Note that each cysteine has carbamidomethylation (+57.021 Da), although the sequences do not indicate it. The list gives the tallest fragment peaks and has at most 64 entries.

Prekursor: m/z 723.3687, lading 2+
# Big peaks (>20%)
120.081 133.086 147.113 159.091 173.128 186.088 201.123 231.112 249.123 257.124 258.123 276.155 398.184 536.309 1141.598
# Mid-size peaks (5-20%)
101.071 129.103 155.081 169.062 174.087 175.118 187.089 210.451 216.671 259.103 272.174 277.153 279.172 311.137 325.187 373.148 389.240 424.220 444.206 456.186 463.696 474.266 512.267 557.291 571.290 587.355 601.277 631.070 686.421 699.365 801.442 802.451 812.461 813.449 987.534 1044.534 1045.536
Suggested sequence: EFNSGVLYFIEK
Chance of being right: 99%
Formula: C69H100N14O20 | Matched intensity: 27% | Bonds covered: 6 of 11 | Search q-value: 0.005 | Source protein: Uncharacterized protein (PTTT1_LOCUS7780, A0A8J9SX14) | Protein positions: 166-177 | Taxon: Phaeodactylum tricornutum
Peak annotations:
m/z 120.081: imm(F)
m/z 129.103: y1-H2O
m/z 147.113: y1
m/z 249.123: a2
m/z 259.103: int(NSG)
m/z 276.155: y2
m/z 373.148: b3-H2O
m/z 389.240: y3
m/z 424.220: int(LYF)
m/z 536.309: y4
m/z 699.365: y5
m/z 812.461: y6
Probably mixed in: SLTPGWDVLGLER (2+), giving y1 175.118, b2 201.123, y4 474.266, y5 587.355, y6 686.421, y7 801.442, y10 1141.598

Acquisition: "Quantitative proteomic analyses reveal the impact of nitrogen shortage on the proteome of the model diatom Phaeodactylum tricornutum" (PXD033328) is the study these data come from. Sampled organism(s): Phaeodactylum tricornutum. 20 µg protein stacked in NuPAGE gel, in-gel trypsin digestion, tip-based strong cation exchange into 4 fractions, C18 desalting; nanoLC (Reprosil C18, 140 min gradient) on Q Exactive HF, data-dependent MS/MS. Conditions of this sample: strain: Pt1 CCMP2561; material: cells; time: 7 days. The sample was digested using trypsin. Peptides were fragmented with HCD and the spectra were recorded on Q Exactive HF.